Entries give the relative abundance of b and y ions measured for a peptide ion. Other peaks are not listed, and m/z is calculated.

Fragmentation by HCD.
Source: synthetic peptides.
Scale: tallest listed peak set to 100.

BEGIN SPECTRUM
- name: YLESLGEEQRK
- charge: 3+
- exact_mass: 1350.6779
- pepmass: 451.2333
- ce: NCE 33
147.113 8.0 (y1)
216.140 4.0 (y3^2+)
277.155 19.0 (b2)
280.661 3.0 (y4^2+)
303.214 9.0 (y2)
345.182 4.0 (y5^2+)
373.693 46.0 (y6^2+)
406.197 1.0 (b3)
430.235 44.0 (y7^2+)
431.272 25.0 (y3)
473.751 57.0 (y8^2+)
493.229 1.0 (b4)
538.273 54.0 (y9^2+)
560.315 34.0 (y4)
594.815 25.0 (y10^2+)
689.358 17.0 (y5)
746.379 100.0 (y6)
859.463 19.0 (y7)
946.495 24.0 (y8)
1075.538 3.0 (y9)
END SPECTRUM

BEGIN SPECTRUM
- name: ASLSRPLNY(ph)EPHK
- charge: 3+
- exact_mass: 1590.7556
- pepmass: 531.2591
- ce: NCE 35
147.113 31.0 (y1)
159.076 29.0 (b2)
284.172 17.0 (y2)
363.219 8.0 (b7^2+)
381.224 47.0 (y3)
539.242 5.0 (y8^2+)
617.292 5.0 (y9^2+)
660.808 100.0 (y10^2+)
717.350 89.0 (y11^2+)
760.867 62.0 (y12^2+)
867.340 7.0 (y6)
1077.476 31.0 (y8)
END SPECTRUM

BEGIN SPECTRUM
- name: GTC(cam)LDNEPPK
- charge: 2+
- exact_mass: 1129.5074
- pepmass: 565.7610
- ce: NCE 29
147.113 10.0 (y1)
159.076 18.0 (b2)
244.166 20.0 (y2)
319.107 20.0 (b3)
341.218 100.0 (y3)
470.261 3.0 (y4)
486.726 45.0 (y8^2+)
537.250 3.0 (y9^2+)
584.304 17.0 (y5)
699.331 74.0 (y6)
790.304 3.0 (b7)
812.415 63.0 (y7)
972.445 45.0 (y8)
END SPECTRUM

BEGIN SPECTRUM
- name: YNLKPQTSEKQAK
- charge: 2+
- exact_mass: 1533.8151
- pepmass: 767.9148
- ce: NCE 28
218.150 3.0 (y2)
278.114 40.0 (b2)
346.208 4.0 (y3)
391.198 21.0 (b3)
474.303 5.0 (y4)
519.293 5.0 (b4)
572.820 8.0 (y10^2+)
629.362 6.0 (y11^2+)
686.383 5.0 (y12^2+)
694.862 8.0 (b12^2+)
1016.537 100.0 (y9)
1144.632 7.0 (y10)
END SPECTRUM

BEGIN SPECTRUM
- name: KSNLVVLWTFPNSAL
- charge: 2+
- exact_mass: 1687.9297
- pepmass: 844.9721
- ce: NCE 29
132.102 4.0 (y1)
203.139 5.0 (y2)
216.134 1.0 (b2)
290.171 3.0 (y3)
330.177 2.0 (b3)
404.214 2.0 (y4)
443.261 8.0 (b4)
501.267 100.0 (y5)
521.308 1.0 (b9^2+)
542.330 22.0 (b5)
641.398 28.0 (b6)
648.335 20.0 (y6)
700.390 1.0 (b12^2+)
743.906 3.0 (b13^2+)
749.383 5.0 (y7)
754.482 25.0 (b7)
935.462 7.0 (y8)
940.561 16.0 (b8)
1041.609 13.0 (b9)
1048.546 3.0 (y9)
1188.678 31.0 (b10)
1399.773 2.0 (b12)
END SPECTRUM